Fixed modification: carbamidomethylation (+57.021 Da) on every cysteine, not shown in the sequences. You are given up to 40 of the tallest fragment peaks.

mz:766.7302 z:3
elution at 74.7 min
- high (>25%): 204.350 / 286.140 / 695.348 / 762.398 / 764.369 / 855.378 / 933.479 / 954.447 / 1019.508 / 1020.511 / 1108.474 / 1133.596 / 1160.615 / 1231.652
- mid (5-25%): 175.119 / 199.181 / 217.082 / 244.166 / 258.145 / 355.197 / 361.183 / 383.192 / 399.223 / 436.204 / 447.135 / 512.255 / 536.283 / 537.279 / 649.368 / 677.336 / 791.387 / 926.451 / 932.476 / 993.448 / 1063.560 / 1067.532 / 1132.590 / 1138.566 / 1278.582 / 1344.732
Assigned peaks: [(286.14, "int. PST"), (399.22, "int. PSTL"), (512.26, "y4"), (536.28, "int. PSTLH"), (537.28, "b5"), (649.37, "int. PSTLHI"), (677.34, "b7-H2O"), (695.35, "b7"), (762.40, "y6"), (855.38, "b8"), (926.45, "a9"), (954.45, "b9"), (1063.56, "y9"), (1067.53, "b10"), (1138.57, "b11"), (1160.62, "y10"), (1231.65, "y11"), (1344.73, "y12")]
Best candidate: HGLTQSACVIAPSTLHISFMK (90%)
Chemical formula: C101H164N28O29S2 | Error: +1.2 ppm | Observed mass: 2297.169 Da | Stretches of unproven order: H1-Q5, S6-A7, S13-L15, H16-I17, S18-K21

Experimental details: Peptides were produced with trypsin as the protease. The instrument was Q Exactive.